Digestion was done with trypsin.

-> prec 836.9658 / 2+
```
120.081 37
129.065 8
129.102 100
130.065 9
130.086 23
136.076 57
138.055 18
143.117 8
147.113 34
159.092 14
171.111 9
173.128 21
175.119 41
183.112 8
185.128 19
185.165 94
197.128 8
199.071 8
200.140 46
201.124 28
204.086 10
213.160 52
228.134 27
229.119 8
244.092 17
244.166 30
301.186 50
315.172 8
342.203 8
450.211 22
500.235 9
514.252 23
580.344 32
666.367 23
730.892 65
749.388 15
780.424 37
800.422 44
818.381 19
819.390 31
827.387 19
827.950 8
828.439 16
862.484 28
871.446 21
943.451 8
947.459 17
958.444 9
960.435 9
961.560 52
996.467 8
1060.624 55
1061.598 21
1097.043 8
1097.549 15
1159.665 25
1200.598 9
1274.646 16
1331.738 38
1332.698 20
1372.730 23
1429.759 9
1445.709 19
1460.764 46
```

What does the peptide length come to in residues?
The peptide is 15 residues long.

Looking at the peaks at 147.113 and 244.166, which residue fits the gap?
For a gap of 97.053, the match is proline (P), with residue mass 97.053.

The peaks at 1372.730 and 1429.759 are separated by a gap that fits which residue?
Delta = 57.029; match: glycine (G) (residue mass 57.021).

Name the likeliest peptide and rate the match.
IVEGDVVVIRYEGPK
P(correct): 99%

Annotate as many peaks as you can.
{"y1-H2O": 129.102, "y1-NH3": 130.086, "imm(Y)": 136.076, "y1": 147.113, "a2": 185.165, "int(VE-CO)": 201.124, "b2": 213.160, "int(VE)": 229.119, "y2": 244.166, "y3": 301.186, "b3": 342.203, "b5": 514.252, "y10 2+": 580.344, "y12 2+": 666.367, "y13 2+": 730.892, "y6": 749.388, "y14 2+": 780.424, "parent-H2O 2+": 827.950, "y7": 862.484, "y8": 961.560, "y9": 1060.624, "y10": 1159.665, "y12": 1331.738, "b12": 1372.730, "b13": 1429.759, "y13": 1460.764}